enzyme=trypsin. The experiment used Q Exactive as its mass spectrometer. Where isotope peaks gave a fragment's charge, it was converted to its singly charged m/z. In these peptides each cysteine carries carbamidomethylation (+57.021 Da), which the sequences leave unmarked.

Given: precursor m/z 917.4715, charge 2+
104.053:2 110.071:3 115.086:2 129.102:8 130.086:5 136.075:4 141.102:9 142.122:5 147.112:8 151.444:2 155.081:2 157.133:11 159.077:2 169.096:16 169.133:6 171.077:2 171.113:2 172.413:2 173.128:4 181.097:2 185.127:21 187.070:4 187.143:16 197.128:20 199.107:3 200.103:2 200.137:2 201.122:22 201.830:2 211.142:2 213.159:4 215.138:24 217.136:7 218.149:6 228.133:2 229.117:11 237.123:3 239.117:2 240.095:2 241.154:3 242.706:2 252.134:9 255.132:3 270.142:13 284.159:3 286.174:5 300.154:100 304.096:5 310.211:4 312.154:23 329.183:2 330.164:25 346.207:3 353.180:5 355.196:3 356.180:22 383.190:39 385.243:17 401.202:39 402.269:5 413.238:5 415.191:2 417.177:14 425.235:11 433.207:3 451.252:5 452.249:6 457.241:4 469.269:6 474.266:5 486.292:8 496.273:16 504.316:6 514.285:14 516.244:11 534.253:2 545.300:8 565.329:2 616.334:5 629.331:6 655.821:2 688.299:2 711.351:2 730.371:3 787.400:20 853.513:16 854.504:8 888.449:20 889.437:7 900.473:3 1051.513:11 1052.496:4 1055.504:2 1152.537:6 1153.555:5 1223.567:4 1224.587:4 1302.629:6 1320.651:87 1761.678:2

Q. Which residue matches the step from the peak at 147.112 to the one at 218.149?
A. For a gap of 71.037, the match is alanine (A), with residue mass 71.037.

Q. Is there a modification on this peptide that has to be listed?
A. No, nothing to report.

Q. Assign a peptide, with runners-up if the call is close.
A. LADLTPATYTGNAAQQAK
Certainty: 99%
Alternatives: none close

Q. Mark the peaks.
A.
- 129.102: y1-H2O
- 130.086: y1-NH3
- 136.075: imm Y
- 141.102: int. PA-CO
- 147.112: y1
- 157.133: a2
- 159.077: int. TG
- 169.096: int. PA
- 171.113: int. TP-CO
- 181.097: int. TP-H2O
- 185.127: b2
- 187.070: int. AD
- 187.143: int. LT-CO
- 197.128: int. LT-H2O
- 199.107: int. TP
- 200.103: int. AQ
- 200.137: y2-H2O
- 201.122: y2-NH3
- 215.138: int. LT
- 218.149: y2
- 229.117: int. DL
- 252.134: int. TPA-H2O
- 270.142: int. TPA
- 300.154: b3
- 312.154: int. DLT-H2O
- 329.183: y3-NH3
- 330.164: int. DLT
- 346.207: y3
- 385.243: a4
- 401.202: int. ADLT
- 413.238: b4
- 433.207: int. PATY
- 457.241: y4-NH3
- 474.266: y4
- 486.292: a5
- 496.273: b5-H2O
- 514.285: b5
- 534.253: int. PATYT
- 545.300: y5
- 616.334: y6
- 711.351: y14^2
- 787.400: y8
- 888.449: y9
- 1051.513: y10
- 1302.629: y13-H2O
- 1320.651: y13

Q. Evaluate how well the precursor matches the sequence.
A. The calculated value is m/z 917.4707, and the resulting error is +0.9 ppm.

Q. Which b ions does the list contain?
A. b2, b3, b4 and b5.

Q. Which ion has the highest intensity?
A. Peak m/z 300.154 -> b3: the first 3 residues (LAD), charge 1+.

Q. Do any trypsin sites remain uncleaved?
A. No site was missed.